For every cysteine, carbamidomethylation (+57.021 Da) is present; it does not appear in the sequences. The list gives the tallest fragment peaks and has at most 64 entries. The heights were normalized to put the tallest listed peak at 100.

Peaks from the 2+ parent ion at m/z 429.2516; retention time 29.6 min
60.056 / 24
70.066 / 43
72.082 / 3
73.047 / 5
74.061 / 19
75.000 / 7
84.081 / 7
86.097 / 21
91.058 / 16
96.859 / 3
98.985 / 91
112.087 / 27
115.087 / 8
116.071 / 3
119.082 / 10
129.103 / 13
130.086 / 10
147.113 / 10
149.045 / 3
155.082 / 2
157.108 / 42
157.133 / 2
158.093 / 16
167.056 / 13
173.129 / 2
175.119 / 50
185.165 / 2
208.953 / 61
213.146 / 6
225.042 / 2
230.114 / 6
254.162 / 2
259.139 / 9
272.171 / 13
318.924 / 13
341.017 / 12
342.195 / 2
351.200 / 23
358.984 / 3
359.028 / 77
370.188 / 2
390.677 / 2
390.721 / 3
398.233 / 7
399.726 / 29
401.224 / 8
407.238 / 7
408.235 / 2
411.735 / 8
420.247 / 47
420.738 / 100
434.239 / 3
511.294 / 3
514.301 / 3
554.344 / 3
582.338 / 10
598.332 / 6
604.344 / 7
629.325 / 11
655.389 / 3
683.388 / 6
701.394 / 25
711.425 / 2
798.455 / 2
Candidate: RPGLSATR (99%)
Modifications: none
Precursor mass error: +0.9 ppm
Share of listed intensity explained: 48%
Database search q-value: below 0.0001
Protein match: Pyoverdine synthetase D (pvdD, Q9I182)
Species: Pseudomonas aeruginosa
Measured neutral mass: 856.489 Da
Residues whose order the peaks leave open: G3-L4
Ions assigned: imm P at 70.066, imm T at 74.061, imm L/I at 86.097, imm R-NH3 at 112.087, y1-H2O at 157.108, y1-NH3 at 158.093, y1 at 175.119, b2 at 254.162, y2-NH3 at 259.139, b7²⁺ at 342.195, y7²⁺ at 351.200, b4-NH3 at 407.238, prec-H2O²⁺ at 420.247, prec-NH3²⁺ at 420.738, y4 at 434.239, b5 at 511.294, a6 at 554.344, b6 at 582.338, y6 at 604.344, a7 at 655.389, b7 at 683.388, y7 at 701.394

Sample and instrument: The sample analysed here came from Pseudomonas aeruginosa PAO1. The sample: strain: PAO1; material: cell lysate; medium: iron-starvation medium. Peptides were produced with trypsin as the protease. The data come from Q Exactive.